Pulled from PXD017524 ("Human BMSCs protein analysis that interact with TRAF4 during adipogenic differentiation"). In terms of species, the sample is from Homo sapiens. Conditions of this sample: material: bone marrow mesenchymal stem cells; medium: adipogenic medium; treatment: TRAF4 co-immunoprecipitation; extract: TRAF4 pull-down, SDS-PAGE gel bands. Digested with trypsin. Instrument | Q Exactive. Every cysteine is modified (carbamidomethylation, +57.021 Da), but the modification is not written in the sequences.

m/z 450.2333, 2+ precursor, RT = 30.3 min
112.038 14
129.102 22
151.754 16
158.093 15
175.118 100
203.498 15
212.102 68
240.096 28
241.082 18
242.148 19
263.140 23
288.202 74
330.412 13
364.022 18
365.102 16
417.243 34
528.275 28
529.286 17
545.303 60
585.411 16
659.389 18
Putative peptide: QEPQELR
Conf.: 75%
Other possibilities: [Gln->pyro-Glu]-QEKNELR 5%
The fragments do not clearly separate these candidates.
Observed mass: 898.452 Da
Annotation (best match): y1-17 at 158.093, y1 at 175.118, b2-18 at 240.096, b2-17 at 241.082, y2 at 288.202, y3 at 417.243, y4-17 at 528.275, y4 at 545.303